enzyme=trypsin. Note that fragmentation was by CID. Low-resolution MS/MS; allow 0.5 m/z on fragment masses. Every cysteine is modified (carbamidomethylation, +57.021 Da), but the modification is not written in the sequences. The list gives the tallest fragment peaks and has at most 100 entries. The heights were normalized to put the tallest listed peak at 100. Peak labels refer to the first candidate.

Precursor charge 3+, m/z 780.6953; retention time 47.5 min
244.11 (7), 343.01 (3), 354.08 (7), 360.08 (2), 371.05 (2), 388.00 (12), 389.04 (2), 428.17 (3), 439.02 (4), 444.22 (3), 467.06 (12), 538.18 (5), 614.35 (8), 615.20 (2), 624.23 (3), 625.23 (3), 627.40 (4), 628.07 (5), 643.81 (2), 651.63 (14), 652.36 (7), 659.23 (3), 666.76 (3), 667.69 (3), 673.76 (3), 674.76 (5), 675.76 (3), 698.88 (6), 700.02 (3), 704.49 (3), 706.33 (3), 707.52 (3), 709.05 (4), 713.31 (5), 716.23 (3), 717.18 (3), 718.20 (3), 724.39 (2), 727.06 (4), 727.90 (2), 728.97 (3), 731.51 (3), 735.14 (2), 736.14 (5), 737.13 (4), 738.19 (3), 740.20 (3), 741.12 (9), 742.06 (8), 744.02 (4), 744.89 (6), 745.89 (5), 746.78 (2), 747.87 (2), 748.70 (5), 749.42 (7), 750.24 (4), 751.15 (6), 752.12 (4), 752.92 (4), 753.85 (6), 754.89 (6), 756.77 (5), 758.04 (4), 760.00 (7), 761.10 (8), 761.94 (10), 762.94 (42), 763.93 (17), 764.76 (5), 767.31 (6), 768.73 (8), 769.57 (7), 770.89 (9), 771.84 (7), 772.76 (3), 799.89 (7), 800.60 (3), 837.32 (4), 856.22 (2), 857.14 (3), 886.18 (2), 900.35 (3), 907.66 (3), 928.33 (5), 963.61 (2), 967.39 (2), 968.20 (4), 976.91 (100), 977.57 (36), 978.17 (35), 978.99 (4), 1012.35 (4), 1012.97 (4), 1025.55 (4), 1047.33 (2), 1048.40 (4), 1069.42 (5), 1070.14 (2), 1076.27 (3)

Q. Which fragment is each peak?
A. 388.00 is y_3 or b_4, 467.06 is b_5-H2O, 651.63 is y_17³⁺, 976.91 is y_17²⁺ or b_18²⁺

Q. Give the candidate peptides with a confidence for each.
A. SDNAPGSLSYCINVSHSYVNR
Match confidence: very high, 99%

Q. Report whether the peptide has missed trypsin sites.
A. Missed sites: 0.

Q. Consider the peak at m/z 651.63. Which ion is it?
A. The signal at m/z 651.63 corresponds to y_17³⁺, namely the last 17 residues (PGSLSYCINVSHSYVNR), charge 3+.

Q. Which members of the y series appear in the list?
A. y17.